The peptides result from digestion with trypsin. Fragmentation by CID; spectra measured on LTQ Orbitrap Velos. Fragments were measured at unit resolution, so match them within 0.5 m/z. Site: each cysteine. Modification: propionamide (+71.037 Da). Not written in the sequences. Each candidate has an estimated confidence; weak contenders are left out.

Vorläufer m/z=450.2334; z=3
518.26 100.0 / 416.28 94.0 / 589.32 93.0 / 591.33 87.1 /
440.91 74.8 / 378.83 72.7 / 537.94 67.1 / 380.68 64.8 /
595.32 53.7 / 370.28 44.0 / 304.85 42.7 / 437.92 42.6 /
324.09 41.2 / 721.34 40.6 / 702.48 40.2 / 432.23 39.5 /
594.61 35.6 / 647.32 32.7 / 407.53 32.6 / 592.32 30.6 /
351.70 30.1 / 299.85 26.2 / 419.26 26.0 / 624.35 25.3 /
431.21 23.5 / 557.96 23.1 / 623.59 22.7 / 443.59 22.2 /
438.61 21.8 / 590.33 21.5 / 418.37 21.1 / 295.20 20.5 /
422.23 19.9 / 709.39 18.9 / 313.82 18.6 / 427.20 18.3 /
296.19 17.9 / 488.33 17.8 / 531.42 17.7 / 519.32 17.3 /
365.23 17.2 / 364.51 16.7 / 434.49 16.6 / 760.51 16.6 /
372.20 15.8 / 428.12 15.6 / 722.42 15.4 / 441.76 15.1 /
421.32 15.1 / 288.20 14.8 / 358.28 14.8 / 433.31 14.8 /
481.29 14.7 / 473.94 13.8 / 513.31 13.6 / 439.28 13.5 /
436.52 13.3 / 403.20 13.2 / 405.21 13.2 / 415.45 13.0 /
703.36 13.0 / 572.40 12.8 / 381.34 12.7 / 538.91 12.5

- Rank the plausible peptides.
  NKEFQLADDIR
Estimated probability: 99%

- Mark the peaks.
  518.26 (y4) | 589.32 (y5) | 380.68 (b6++) | 324.09 (b5++) | 702.48 (y6) | 647.32 (b5) | 351.70 (y6++) | 590.33 (y5 iso1) | 295.20 (y5++) | 531.42 (b9++) | 760.51 (b6) | 372.20 (b3) | 288.20 (y2) | 473.94 (b8++) | 403.20 (y3) | 703.36 (y6 iso1)